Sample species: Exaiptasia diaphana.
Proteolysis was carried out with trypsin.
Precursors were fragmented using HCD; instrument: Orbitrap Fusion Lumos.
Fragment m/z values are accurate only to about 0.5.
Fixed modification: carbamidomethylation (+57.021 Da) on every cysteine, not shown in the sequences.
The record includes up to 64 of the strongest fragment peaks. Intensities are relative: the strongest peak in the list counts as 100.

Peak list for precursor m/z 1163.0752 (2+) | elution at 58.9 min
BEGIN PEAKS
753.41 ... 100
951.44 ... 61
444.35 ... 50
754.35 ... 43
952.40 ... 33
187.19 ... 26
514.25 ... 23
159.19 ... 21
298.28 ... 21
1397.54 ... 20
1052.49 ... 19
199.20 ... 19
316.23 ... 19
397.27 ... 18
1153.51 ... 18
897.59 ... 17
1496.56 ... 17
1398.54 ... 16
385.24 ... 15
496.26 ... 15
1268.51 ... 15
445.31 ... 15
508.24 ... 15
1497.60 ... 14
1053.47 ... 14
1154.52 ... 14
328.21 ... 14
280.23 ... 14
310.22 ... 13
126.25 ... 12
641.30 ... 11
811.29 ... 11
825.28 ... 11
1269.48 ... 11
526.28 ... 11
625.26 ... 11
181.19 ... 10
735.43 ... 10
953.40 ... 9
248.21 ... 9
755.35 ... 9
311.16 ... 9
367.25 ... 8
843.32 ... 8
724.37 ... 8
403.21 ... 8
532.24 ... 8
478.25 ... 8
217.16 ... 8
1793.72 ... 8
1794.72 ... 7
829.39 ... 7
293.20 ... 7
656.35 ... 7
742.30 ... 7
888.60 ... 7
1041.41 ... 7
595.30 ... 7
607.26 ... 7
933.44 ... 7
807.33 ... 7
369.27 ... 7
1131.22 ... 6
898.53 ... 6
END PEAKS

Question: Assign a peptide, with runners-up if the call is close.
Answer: SVESEPTVVEDTTPTPPDPVTK (prob. 99%)

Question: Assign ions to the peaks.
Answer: y2 = 248.21 | y4 = 444.35 | y6 = 656.35 | y7 = 753.41 | y9 = 951.44 | y10 = 1052.49 | y11 = 1153.51 | y12 = 1268.51 | y13 = 1397.54 | y14 = 1496.56 | y17 = 1793.72 | y17++ = 897.59 | b2 = 187.19 | b3 = 316.23 | b4 = 403.21 | b5 = 532.24 | b8 = 829.39 | y7-H2O = 735.43 | y9-H2O = 933.44 | y17-H2O++ = 888.60 | b4-H2O = 385.24 | b5-H2O = 514.25 | b8-H2O = 811.29 | a2 = 159.19 | y4 M+1 = 445.31 | y7 M+1 = 754.35 | y9 M+1 = 952.40 | y10 M+1 = 1053.47 | y11 M+1 = 1154.52 | y12 M+1 = 1269.48 | y13 M+1 = 1398.54 | y14 M+1 = 1497.60 | y17 M+1 = 1794.72